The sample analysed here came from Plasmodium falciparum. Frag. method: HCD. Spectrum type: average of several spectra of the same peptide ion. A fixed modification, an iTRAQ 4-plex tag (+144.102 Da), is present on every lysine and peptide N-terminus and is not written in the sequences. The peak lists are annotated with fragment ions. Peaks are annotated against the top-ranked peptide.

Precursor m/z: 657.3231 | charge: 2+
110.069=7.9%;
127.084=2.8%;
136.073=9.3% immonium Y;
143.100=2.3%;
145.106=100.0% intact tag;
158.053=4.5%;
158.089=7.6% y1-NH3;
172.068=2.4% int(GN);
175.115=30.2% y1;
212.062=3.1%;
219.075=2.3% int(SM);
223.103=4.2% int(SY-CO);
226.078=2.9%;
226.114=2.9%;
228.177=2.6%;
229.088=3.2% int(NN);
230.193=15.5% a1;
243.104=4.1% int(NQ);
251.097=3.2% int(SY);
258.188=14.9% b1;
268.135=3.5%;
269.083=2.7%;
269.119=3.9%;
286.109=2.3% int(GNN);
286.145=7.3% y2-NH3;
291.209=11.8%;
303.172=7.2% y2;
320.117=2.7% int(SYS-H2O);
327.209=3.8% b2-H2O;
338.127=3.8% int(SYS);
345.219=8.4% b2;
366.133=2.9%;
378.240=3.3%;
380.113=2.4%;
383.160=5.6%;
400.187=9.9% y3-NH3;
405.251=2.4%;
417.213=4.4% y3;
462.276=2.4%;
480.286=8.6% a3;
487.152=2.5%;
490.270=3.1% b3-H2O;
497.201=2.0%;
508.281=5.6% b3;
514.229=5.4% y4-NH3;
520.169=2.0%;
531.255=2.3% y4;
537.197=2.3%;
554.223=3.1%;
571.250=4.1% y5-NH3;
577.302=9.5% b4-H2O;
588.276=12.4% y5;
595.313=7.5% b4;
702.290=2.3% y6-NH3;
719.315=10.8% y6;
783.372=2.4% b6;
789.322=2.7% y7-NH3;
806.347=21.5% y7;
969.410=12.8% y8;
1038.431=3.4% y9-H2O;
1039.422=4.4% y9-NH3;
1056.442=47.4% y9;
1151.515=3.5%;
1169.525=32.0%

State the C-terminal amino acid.
The residue is arginine (R).

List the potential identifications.
ISYSMGNNQR
P(correct): 99%
Competing matches: nothing close

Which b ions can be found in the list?
b1, b2, b3, b4 and b6.

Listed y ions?
y1, y2, y3, y4, y5, y6, y7, y8 and y9.

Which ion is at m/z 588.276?
m/z 588.276 is identified as y5, representing the last 5 residues (GNNQR), charge 1+.